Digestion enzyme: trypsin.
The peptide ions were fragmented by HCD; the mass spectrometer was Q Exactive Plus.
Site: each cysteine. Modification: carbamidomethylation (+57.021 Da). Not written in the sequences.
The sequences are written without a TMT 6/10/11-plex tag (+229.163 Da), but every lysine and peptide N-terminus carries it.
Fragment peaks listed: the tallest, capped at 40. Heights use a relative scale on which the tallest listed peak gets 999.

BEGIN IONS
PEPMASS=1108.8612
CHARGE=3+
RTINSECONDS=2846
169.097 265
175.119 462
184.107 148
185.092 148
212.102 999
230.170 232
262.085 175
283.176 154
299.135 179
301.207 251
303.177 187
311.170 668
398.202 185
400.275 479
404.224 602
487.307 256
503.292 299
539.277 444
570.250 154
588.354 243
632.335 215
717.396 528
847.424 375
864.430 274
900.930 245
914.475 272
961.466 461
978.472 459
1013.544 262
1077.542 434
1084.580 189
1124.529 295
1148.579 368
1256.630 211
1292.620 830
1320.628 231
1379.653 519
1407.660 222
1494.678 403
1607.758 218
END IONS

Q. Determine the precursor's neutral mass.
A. Subtract 1.00728 from the m/z and multiply the result by 3: 3323.562 Da.

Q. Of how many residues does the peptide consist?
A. It has 29 residues.

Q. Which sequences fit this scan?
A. AVSTEM(ox)NVAGDSPNVLDSPAYNSQEVTQR
Estimated confidence: almost certain
Alternatives: none

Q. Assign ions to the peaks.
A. 175.12 (y1); 303.18 (y2); 404.22 (y3); 503.29 (y4); 632.34 (y5); 847.42 (y7); 961.47 (y8); 1124.53 (y9); 1292.62 (y11); 1379.65 (y12); 1494.68 (y13); 1607.76 (y14); 301.21 (b1); 400.28 (b2); 487.31 (b3); 588.35 (b4); 717.40 (b5); 864.43 (b6); 978.47 (b7); 1077.54 (b8); 1148.58 (b9); 1320.63 (b11); 1407.66 (b12); 914.48 (b7-CH4SO); 1013.54 (b8-CH4SO); 1084.58 (b9-CH4SO); 1256.63 (b11-CH4SO); 169.10 (int PA); 184.11 (int PN-CO); 185.09 (int SP); 212.10 (int PN); 262.09 (int M(ox)N); 299.14 (int SPN); 311.17 (int PNV); 398.20 (int SPNV); 230.17 (cleaved tag)

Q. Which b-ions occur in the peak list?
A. b1, b2, b3, b4, b5, b6, b7, b8, b9, b11 and b12.

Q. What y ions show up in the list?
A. y1, y2, y3, y4, y5, y7, y8, y9, y11, y12, y13 and y14.

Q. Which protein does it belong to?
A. DNA polymerase eta (Polh, Q9JJN0), residues 580 to 608.

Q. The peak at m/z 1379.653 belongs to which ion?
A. m/z 1379.653: y12, the last 12 residues (SPAYNSQEVTQR), charge 1+.